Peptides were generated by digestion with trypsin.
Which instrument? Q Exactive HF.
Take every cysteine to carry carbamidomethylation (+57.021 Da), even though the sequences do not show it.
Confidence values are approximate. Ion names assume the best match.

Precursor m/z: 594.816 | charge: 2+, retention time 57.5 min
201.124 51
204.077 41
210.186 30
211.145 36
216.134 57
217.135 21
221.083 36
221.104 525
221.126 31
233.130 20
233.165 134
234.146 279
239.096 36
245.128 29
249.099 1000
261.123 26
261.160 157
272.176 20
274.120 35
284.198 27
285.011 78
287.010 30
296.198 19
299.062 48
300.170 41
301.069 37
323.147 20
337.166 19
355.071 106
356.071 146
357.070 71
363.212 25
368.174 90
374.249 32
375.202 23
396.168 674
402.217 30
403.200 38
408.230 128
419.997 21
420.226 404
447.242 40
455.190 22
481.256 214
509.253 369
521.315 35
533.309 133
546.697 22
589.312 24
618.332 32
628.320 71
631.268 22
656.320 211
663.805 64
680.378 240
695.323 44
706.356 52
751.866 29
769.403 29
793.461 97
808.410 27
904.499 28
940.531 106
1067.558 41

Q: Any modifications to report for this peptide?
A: Yes: cyclisation to pyroglutamate on the N-terminus.

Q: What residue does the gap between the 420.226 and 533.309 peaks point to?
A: The two peaks differ by 113.083; this matches leucine or isoleucine (L/I), residue mass 113.084.

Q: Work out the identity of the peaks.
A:
y2: 234.146
y3: 420.226
y4: 533.309
y5: 680.378
y6: 793.461
y7: 940.531
b2: 249.099
b3: 396.168
b4: 509.253
b5: 656.320
b6: 769.403
y2-H2O: 216.134
y3-H2O: 402.217
y3-NH3: 403.200
a2: 221.104
a3: 368.174
a4: 481.256
int FI-CO: 233.165
int FI: 261.160
int IW-CO: 272.176
int WS: 274.120
int IW: 300.170
int FIF: 408.230
int FIW: 447.242
int FIFI: 521.315

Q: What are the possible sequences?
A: (pyro)-QHFIFIWSK (confidence 0.99)

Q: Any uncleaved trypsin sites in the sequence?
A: The peptide contains none.

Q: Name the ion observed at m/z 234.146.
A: The peak at m/z 234.146 is the ion y2, which here means the last 2 residues (SK), charge 1+.

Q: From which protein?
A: Possible lysine-specific histone demethylase 1-like (LOC113514762, A0ABM3MBA7), residues 334 to 342.

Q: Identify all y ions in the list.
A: y2, y3, y4, y5, y6 and y7.